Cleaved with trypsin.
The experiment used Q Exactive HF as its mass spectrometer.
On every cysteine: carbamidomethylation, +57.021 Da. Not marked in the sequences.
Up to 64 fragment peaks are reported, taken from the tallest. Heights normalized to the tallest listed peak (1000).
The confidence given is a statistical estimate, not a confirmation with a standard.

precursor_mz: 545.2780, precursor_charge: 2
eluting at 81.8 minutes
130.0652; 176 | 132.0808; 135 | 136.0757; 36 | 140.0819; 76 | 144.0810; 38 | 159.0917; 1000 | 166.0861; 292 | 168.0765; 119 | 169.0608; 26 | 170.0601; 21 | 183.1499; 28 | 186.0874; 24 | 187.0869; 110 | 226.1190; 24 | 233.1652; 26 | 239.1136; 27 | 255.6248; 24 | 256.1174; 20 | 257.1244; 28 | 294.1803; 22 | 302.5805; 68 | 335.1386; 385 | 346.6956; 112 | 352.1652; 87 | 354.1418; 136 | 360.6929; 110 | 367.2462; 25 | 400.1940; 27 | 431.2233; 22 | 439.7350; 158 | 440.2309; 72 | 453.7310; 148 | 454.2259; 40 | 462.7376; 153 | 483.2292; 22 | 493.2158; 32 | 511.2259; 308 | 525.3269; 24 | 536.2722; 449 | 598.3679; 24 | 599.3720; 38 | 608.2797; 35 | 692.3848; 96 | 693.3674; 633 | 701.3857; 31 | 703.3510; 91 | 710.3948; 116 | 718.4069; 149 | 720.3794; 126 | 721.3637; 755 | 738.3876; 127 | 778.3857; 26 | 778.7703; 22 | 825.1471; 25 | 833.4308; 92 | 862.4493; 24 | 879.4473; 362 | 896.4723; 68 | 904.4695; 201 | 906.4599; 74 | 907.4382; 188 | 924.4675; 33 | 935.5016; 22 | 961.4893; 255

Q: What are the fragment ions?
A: 166.0861 = y1, 352.1652 = y2, 718.4069 = y5, 833.4308 = y6, 904.4695 = y7, 961.4893 = y8, 186.0874 = b2, 257.1244 = b3, 738.3876 = b7, 924.4675 = b8, 462.7376 = b8++, 168.0765 = b2-H2O, 169.0608 = b2-NH3, 239.1136 = b3-H2O, 354.1418 = b4-H2O, 511.2259 = b5-NH3, 255.6248 = b5-H2O++, 256.1174 = b5-NH3++, 608.2797 = b6-NH3, 720.3794 = b7-H2O, 721.3637 = b7-NH3, 360.6929 = b7-H2O++, 906.4599 = b8-H2O, 907.4382 = b8-NH3, 453.7310 = b8-H2O++, 454.2259 = b8-NH3++, 710.3948 = a7, 896.4723 = a8, 536.2722 = precursor-H2O++, 367.2462 = internal RPL, 400.1940 = internal GADR, 159.0917 = imm(W)

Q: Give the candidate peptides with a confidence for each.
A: QGADRPLWF - near certain

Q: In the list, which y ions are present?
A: y1, y2, y5, y6, y7 and y8.

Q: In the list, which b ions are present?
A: b2, b3, b7 and b8.

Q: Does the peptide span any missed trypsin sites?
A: There are none.

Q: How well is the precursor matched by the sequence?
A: The error is +1.0 ppm, given a calculated m/z of 545.2774.